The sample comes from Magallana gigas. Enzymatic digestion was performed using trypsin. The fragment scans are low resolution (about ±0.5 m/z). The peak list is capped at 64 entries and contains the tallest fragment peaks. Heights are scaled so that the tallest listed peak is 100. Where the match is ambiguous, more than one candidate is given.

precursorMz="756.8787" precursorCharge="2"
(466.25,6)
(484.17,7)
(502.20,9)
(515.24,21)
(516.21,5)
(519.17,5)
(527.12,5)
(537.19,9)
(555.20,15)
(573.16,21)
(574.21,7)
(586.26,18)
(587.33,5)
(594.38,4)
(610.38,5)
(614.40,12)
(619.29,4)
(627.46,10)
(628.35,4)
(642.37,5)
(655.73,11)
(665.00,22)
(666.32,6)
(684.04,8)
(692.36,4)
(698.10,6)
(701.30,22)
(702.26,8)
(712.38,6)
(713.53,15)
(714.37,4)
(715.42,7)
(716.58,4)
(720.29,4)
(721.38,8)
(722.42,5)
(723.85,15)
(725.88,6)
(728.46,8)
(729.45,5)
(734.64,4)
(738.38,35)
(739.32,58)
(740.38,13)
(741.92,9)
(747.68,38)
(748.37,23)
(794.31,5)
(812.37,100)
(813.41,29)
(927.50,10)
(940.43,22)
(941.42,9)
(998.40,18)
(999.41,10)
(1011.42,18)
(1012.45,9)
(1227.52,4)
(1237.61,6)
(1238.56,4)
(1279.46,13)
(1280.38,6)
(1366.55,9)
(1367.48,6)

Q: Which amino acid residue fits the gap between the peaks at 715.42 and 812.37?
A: Gap: 96.95 | Match: proline (P) | Residue mass: 97.05

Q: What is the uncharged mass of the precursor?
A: By the relation M = (m/z − 1.00728) × 2, M is 1511.743 Da.

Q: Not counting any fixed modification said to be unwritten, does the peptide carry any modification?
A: No.

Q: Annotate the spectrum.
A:
y5: 515.24
y6: 586.26
y7: 715.42
y8: 812.37
y9: 940.43
y10: 1011.42
y12: 1227.52
y12++: 614.40
y13++: 665.00
y14++: 713.53
b5: 502.20
b6: 573.16
b7: 701.30
b9: 927.50
b10: 998.40
b13: 1237.61
b14: 1366.55
y8-H2O: 794.31
y13-H2O++: 655.73
b5-H2O: 484.17
b6-H2O: 555.20
precursor-H2O++: 747.68
y5 13C: 516.21
b6 13C: 574.21
y6 13C: 587.33
b7 13C: 702.26
y8 13C: 813.41
y9 13C: 941.42
b10 13C: 999.41
y10 13C: 1012.45
b13 13C: 1238.56
b14 13C: 1367.48

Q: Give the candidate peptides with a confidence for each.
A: SPTSEAKPEAPAAEK
Certainty: almost certain, 99%

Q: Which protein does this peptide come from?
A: Neural cell adhesion molecule 1 (A0A8W8L2H7), residues 894 to 908; the same sequence is also encoded elsewhere (other genes: 2).

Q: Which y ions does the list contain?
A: y5, y6, y7, y8, y9, y10, y12, y13 and y14.